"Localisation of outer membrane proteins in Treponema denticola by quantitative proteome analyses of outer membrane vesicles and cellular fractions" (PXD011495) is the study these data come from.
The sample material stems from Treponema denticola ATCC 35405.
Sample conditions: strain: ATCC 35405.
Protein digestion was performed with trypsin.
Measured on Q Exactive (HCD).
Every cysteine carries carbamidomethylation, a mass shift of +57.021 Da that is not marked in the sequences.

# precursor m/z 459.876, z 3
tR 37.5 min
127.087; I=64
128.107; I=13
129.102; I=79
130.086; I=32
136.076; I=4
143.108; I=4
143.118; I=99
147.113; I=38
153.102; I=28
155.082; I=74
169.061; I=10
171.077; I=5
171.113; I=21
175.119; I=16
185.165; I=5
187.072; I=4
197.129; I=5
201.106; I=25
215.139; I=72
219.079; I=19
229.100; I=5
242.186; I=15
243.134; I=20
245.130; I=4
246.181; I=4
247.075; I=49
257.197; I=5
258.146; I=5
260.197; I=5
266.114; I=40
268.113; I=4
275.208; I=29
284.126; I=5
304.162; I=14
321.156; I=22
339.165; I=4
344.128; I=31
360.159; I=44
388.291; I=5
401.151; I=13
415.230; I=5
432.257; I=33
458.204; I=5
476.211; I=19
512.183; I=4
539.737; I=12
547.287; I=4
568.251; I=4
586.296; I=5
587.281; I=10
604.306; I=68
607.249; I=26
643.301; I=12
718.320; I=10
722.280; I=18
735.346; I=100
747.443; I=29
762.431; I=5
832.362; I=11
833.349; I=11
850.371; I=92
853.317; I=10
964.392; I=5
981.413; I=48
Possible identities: {"IEGPMDMGDREK": 0.99}
Modifications: none
Calculated monoisotopic mass: 1376.6064 Da
Explained intensity: 72%
Bond coverage: 9 of 11
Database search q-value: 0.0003
Organism: Treponema denticola
Precursor neutral mass: 1376.606 Da
Residues the ladder does not order: I1-E2, R10-E11
Peak identities:
m/z 147.113: y1
m/z 432.257: y3
m/z 547.287: y4
m/z 604.306: y5
m/z 735.346: y6
m/z 850.371: y7
m/z 981.413: y8
m/z 539.737: y9++
m/z 360.159: y9+++
m/z 568.251: y10++
m/z 243.134: b2
m/z 129.102: y1-H2O
m/z 130.086: y1-NH3
m/z 258.146: y2-H2O
m/z 415.230: y3-NH3
m/z 586.296: y5-H2O
m/z 587.281: y5-NH3
m/z 718.320: y6-NH3
m/z 832.362: y7-H2O
m/z 833.349: y7-NH3
m/z 964.392: y8-NH3
m/z 607.249: b11-H2O++
m/z 215.139: a2
m/z 127.087: GP-CO internal
m/z 155.082: GP internal
m/z 169.061: EG-H2O internal
m/z 187.072: EG internal
m/z 201.106: PM-CO internal
m/z 219.079: MD-CO internal
m/z 229.100: PM internal
m/z 247.075: MD internal
m/z 266.114: EGP-H2O internal
m/z 284.126: EGP internal
m/z 344.128: PMD internal
m/z 401.151: GPMD internal